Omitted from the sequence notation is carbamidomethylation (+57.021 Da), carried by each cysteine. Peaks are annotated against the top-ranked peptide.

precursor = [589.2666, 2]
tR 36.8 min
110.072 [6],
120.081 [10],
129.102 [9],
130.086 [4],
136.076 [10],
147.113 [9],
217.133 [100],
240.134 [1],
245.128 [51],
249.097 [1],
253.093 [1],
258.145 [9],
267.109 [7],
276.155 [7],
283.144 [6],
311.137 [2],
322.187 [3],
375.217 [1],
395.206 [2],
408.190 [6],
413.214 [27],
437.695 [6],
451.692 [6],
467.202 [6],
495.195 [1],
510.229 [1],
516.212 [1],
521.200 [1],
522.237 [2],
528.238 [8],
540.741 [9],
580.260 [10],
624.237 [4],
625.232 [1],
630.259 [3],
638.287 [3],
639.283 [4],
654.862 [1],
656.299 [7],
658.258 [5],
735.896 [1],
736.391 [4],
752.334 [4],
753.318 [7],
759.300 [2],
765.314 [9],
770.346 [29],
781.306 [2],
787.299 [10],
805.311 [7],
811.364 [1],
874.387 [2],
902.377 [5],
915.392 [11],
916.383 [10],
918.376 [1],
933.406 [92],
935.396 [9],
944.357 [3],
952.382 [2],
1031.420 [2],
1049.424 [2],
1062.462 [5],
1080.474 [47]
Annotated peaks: 147.11 y1 +K, 276.16 y2 +E, 413.21 y3 +H, 528.24 y4 +D, 656.30 y5 +Q, 770.35 y6 +N, 933.41 y7 +Y, 467.20 y7 2+, 1080.47 y8 +F, 540.74 y8 2+, 245.13 b2 +PF, 408.19 b3 +Y, 522.24 b4 +N, 765.31 b6 +QD, 902.38 b7 +H, 451.69 b7 2+, 1031.42 b8 +E, 516.21 b8 2+, 129.10 y1-H2O, 130.09 y1-NH3, 258.15 y2-H2O, 395.21 y3-H2O, 510.23 y4-H2O, 638.29 y5-H2O, 752.33 y6-H2O, 753.32 y6-NH3, 915.39 y7-H2O, 916.38 y7-NH3, 1062.46 y8-H2O, 217.13 a2, 874.39 a7, 580.26 precursor-H2O 2+, 249.10 internal HE-H2O, 253.09 internal DH, 267.11 internal HE, 283.14 internal FY-CO, 311.14 internal FY, 495.20 internal NQDH, 521.20 internal YNQD, 110.07 immonium H, 120.08 immonium F, 136.08 immonium Y
Hits:
* PFYNQDHEK, probability 99%
Modifications: none
Formula: C53H72N14O17
Calculated mass: 1176.5200 Da
Mass error: -1.1 ppm
Share of listed intensity explained: 88%
Bonds covered: 8 of 8
Residues the ladder does not order: none

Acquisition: The sample is from Homo sapiens. Which fragmentation method? HCD.